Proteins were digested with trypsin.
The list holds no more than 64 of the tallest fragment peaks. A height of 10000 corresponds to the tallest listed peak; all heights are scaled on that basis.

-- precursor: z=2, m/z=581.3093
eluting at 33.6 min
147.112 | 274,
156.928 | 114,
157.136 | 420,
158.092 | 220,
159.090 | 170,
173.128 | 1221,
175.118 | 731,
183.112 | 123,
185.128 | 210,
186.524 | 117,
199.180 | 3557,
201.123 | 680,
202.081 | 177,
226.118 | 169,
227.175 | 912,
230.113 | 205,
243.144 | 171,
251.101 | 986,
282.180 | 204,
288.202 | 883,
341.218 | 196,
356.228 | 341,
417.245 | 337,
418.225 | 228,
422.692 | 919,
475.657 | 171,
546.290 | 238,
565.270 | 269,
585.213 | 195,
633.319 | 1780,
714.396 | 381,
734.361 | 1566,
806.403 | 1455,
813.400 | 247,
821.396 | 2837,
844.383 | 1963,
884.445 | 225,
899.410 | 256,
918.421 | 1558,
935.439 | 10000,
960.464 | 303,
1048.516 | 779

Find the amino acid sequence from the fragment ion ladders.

The precursor at m/z 581.3093, charge 2+, has a neutral mass of 1160.604 Da.

y series, reading in from the C-terminus, initial value water plus a proton (19.018):
y1 175.118: +156.100 = R
y2 288.202: +113.084 = L/I
y3 417.245: +129.043 = E
y4 546.290: +129.045 = E
y5 633.319: +87.029 = S
y6 734.361: +101.042 = T
y7 821.396: +87.035 = S
y8 935.439: +114.043 = N
y9 1048.516: +113.077 = L/I
Delta mass, final y ion to intact peptide (MH+): 113.10 = L/I

b series, reading in from the N-terminus, initial value a proton (1.007):
b2 227.175: +226.168 = tentatively L/I + L/I
b3 341.218: +114.043 = N

Calculated mass 1160.604 Da; matched peptide LINSTSEEIR. Telling L from I takes more than these masses.

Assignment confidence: 99%
Peak assignments:
158.092,y1-NH3
175.118,y1
199.180,a2
202.081,internal NS
227.175,b2
288.202,y2
341.218,b3
417.245,y3
546.290,y4
633.319,y5
734.361,y6
821.396,y7
918.421,y8-NH3
935.439,y8
1048.516,y9